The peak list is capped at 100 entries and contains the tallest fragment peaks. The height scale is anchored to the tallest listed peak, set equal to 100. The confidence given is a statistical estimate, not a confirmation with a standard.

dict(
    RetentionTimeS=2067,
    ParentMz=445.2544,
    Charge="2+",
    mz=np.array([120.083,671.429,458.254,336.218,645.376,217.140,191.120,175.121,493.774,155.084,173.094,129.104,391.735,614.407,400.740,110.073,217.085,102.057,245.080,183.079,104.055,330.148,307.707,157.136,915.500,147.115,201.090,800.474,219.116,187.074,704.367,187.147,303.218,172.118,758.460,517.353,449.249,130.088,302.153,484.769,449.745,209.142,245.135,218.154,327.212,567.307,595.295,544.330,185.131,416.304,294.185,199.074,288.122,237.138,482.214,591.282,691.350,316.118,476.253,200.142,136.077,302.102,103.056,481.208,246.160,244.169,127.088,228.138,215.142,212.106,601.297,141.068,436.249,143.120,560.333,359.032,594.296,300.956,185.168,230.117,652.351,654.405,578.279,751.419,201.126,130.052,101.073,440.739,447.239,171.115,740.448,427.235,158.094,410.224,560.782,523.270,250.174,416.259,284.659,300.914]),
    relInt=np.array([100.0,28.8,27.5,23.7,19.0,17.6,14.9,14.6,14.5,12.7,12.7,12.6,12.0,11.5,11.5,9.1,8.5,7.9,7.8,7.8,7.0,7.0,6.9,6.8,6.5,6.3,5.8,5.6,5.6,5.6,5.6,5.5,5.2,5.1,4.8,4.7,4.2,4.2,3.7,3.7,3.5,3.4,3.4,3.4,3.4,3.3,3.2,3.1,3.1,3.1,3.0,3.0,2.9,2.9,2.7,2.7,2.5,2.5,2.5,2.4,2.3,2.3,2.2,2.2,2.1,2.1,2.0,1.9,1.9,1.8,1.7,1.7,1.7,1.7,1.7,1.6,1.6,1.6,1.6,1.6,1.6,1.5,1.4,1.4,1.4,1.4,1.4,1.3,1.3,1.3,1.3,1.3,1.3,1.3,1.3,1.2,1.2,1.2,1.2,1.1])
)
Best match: MLTQQLR (good, 90%)
Mods: none | Formula: C37H68N12O11S | Calculated monoisotopic mass: 888.4851 Da | Precursor error: +10.2 ppm | Intensity explained: 12% | Bond coverage: 4 of 6 | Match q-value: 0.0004 | Precursor neutral mass: 888.494 Da | Residues whose order the peaks leave open: Q4-L6
Fragment assignments:
- 101.073: imm. Q
- 104.055: imm. M
- 158.094: y1-NH3
- 175.121: y1
- 217.140: a2
- 245.135: b2
- 436.249: precursor-H2O 2+
- 544.330: y4
- 645.376: y5
- 740.448: y6-H2O
- 758.460: y6

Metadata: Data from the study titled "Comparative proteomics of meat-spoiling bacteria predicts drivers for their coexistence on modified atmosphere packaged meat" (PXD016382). The sample: material: bacterial cells; medium: meat simulation medium; time: exponential growth phase. The proteins had been digested by trypsin. Which instrument and fragmentation? Q Exactive HF-X and HCD.